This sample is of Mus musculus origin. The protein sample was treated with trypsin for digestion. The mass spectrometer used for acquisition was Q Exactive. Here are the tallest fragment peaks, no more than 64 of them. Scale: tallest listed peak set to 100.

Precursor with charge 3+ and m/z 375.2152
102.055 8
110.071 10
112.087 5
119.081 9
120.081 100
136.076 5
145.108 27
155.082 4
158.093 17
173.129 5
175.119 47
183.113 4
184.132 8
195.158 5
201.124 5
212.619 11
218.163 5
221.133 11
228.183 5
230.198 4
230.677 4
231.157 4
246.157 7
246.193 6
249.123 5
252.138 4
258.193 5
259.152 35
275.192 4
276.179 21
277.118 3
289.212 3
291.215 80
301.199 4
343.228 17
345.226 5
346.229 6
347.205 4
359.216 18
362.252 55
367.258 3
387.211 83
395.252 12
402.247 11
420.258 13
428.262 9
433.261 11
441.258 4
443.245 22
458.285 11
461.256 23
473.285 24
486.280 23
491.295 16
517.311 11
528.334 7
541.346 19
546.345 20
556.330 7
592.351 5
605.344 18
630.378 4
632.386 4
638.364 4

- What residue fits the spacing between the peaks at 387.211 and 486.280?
  The interval measures 99.069 and matches valine (V), residue mass 99.068.

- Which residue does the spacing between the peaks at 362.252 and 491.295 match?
  Measured gap 129.043 versus residue mass 129.043: a match to glutamate (E).

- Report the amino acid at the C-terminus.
  Lysine, i.e. K.

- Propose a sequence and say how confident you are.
  1. (itraq4)-NQVFEAK(itraq4) (prob. 0.99)

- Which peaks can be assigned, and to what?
  imm(E) at 102.055, imm(F) at 120.081, cleaved tag at 145.108, a1 at 231.157, int. FE-CO at 249.123, b1 at 259.152, int. FE at 277.118, y1 at 291.215, y2-NH3 at 345.226, a2 at 359.216, y2 at 362.252, b2 at 387.211, a3 at 458.285, y3-H2O at 473.285, b3 at 486.280, y3 at 491.295, y4 at 638.364